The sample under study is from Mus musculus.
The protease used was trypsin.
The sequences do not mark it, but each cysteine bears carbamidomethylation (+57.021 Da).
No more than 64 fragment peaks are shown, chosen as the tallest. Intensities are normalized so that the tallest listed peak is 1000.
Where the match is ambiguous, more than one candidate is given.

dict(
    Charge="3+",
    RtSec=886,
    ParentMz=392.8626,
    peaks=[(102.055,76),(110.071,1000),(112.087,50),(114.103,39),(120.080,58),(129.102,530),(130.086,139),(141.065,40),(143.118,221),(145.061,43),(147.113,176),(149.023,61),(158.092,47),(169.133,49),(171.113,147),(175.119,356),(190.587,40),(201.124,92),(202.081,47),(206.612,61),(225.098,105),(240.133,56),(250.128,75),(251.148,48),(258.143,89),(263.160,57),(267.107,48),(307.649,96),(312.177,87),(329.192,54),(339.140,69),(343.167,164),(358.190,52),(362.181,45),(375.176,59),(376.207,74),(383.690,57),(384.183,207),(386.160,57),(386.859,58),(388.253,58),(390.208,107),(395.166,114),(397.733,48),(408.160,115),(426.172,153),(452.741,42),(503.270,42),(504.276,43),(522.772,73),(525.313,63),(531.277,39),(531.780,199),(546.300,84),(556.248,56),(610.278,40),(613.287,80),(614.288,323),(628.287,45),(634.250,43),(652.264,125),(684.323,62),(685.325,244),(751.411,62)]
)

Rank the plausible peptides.
HSGGSPEHLQK (confidence 99%)

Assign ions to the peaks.
immonium H at 110.071, y1-H2O+ at 129.102, y1+ at 147.113, b5+ at 426.172, y1-NH3+ at 130.086, b7+ at 652.264, b5-H2O+ at 408.160, b8++ at 395.166, b2+ at 225.098, y2-NH3+ at 258.143, immonium E at 102.055, y6++ at 376.207, b4+ at 339.140, y4+ at 525.313, y6+ at 751.411, y3+ at 388.253, parent-H2O+++ at 386.859, y4++ at 263.160, b8-H2O++ at 386.160, int SGG at 202.081, b7-H2O+ at 634.250

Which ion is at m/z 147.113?
m/z 147.113 corresponds to y1+, i.e. the last residue (K), charge 1+.

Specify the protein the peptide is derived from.
Coiled-coil domain-containing protein 85A (Ccdc85a, Q5SP85), residues 326 to 336.